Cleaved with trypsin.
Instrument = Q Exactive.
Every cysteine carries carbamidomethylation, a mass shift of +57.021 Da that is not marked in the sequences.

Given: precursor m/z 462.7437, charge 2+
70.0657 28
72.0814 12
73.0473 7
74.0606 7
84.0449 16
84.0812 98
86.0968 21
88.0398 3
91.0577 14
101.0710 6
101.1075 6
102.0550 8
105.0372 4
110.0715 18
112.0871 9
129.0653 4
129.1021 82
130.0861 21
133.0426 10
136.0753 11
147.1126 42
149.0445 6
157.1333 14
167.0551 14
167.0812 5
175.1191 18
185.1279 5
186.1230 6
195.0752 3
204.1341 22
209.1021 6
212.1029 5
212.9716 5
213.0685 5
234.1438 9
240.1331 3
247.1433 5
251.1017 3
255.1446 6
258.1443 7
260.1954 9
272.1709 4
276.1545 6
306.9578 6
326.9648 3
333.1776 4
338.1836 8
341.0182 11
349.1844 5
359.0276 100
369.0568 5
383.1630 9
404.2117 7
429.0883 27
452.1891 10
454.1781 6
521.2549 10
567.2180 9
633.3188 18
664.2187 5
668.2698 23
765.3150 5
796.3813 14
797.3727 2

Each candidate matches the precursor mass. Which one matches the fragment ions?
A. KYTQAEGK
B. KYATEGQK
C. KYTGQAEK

Answer: A

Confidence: 99%
Annotated peaks: 147.1126 (y1), 204.1341 (y2), 333.1776 (y3), 404.2117 (y4), 633.3188 (y6), 796.3813 (y7), 129.1021 (y1-H2O), 130.0861 (y1-NH3), 186.1230 (y2-H2O), 101.1075 (a1), 74.0606 (T immonium), 84.0449 (E-H2O immonium), 84.0812 (K-NH3 immonium), 101.0710 (Q immonium), 102.0550 (E immonium), 136.0753 (Y immonium)